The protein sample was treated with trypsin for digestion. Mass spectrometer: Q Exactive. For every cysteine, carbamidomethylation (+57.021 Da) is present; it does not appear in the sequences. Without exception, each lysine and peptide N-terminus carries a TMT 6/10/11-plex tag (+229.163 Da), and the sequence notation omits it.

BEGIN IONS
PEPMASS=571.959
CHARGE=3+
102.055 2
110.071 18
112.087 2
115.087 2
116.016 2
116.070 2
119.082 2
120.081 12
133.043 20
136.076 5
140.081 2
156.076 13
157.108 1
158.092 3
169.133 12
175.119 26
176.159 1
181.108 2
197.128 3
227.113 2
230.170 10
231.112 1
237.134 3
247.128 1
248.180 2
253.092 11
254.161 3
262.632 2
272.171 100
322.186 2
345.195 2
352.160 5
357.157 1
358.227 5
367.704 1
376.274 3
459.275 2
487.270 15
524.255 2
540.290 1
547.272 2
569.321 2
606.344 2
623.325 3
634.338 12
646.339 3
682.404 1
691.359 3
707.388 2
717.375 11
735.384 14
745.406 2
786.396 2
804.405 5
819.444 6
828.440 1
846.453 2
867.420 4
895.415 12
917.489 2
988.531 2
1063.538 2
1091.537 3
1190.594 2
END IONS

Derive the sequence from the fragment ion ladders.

The precursor has m/z 571.959 and charge 3+, which gives a neutral mass of 1712.855 Da.

y series, read from the C-terminus, starting from water plus a proton (19.018):
y1 175.119: +156.101 = R
y2 272.171: +97.052 = P
y4 524.255: +252.084 = a gap (could be D + H, in either order)
y5 623.325: +99.070 = V
y7 819.444: +196.119 = a gap (could be P + V, in either order)
The gap from the last y ion to the whole peptide (MH+) is 894.42, which corresponds to a stretch that the mass alone does not identify

Starting from a proton (1.007), the b series reads from the N-terminus:
b1 358.227: +357.220 = Q with the terminal +229.16
b2 487.270: +129.043 = E
b3 634.338: +147.068 = F
b4 735.384: +101.046 = T
b5 895.415: +160.031 = C(+57.02)
b7 1091.537: +196.122 = a gap (could be P + V, in either order)
b8 1190.594: +99.057 = V

So far the sequence reads QEFTC[196.122 Da]V[252.084 Da]PR, with masses in place of the unread parts.

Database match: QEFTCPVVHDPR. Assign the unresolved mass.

196.122 Da is PV, whose residues add up to 196.121.
252.084 Da is HD, whose residues add up to 252.086.
The peptide's calculated mass is 1712.851 Da.

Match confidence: 0.99
Fragment ions:
| m/z | ion |
|---|---|
| 102.055 | imm(E) |
| 110.071 | imm(H) |
| 112.087 | imm(R-NH3) |
| 120.081 | imm(F) |
| 133.043 | imm(C(cam)) |
| 157.108 | y(1)-H2O |
| 158.092 | y(1)-NH3 |
| 169.133 | internal-PV-CO |
| 175.119 | y(1) |
| 197.128 | internal-PV |
| 230.170 | tag ion |
| 237.134 | internal-VH |
| 253.092 | internal-HD |
| 254.161 | y(2)-H2O |
| 262.632 | y(4)++ |
| 272.171 | y(2) |
| 352.160 | internal-VHD |
| 357.157 | internal-CPV |
| 358.227 | b(1) |
| 459.275 | a(2) |
| 487.270 | b(2) |
| 524.255 | y(4) |
| 606.344 | a(3) |
| 623.325 | y(5) |
| 634.338 | b(3) |
| 707.388 | a(4) |
| 717.375 | b(4)-H2O |
| 735.384 | b(4) |
| 819.444 | y(7) |
| 867.420 | a(5) |
| 895.415 | b(5) |
| 1063.538 | a(7) |
| 1091.537 | b(7) |
| 1190.594 | b(8) |